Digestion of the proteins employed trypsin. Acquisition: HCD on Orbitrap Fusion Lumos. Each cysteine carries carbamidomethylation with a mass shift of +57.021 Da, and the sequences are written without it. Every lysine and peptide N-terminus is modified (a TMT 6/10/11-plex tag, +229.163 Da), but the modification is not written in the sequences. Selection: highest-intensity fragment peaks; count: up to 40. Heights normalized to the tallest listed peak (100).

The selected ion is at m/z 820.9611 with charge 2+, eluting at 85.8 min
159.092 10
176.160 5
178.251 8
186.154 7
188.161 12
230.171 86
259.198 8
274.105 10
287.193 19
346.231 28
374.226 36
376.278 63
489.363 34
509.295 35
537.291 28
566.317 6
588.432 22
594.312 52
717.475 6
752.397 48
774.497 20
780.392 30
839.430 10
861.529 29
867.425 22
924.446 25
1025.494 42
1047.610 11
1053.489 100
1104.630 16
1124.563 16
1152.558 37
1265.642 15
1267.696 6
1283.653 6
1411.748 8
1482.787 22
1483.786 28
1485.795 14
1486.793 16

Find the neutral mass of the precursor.
Neutral mass: 1639.908 Da; formula: (m/z − 1.00728) × 2.

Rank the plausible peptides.
GSYGWSGEVIK
Match probability: 99%
Also possible: none found

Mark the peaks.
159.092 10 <W immonium>
176.160 5 <none>
178.251 8 <none>
186.154 7 <none>
188.161 12 <none>
230.171 86 <tag ion>
259.198 8 <a1>
274.105 10 <int(SGE)>
287.193 19 <b1>
346.231 28 <a2>
374.226 36 <b2>
376.278 63 <y1>
489.363 34 <y2>
509.295 35 <a3>
537.291 28 <b3>
566.317 6 <a4>
588.432 22 <y3>
594.312 52 <b4>
717.475 6 <y4>
752.397 48 <a5>
774.497 20 <y5>
780.392 30 <b5>
839.430 10 <a6>
861.529 29 <y6>
867.425 22 <b6>
924.446 25 <b7>
1025.494 42 <a8>
1047.610 11 <y7>
1053.489 100 <b8>
1104.630 16 <y8>
1124.563 16 <a9>
1152.558 37 <b9>
1265.642 15 <b10>
1267.696 6 <y9>
1283.653 6 <none>
1411.748 8 <none>
1482.787 22 <none>
1483.786 28 <none>
1485.795 14 <none>
1486.793 16 <none>

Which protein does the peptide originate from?
Beta-lactamase domain protein (Dhaf_1187, B8G130), residues 342 to 352.

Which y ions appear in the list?
y1, y2, y3, y4, y5, y6, y7, y8 and y9.

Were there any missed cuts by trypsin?
Zero missed sites.

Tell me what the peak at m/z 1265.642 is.
That's b10 at m/z 1265.642, in other words the first 10 residues (GSYGWSGEVI), charge 1+.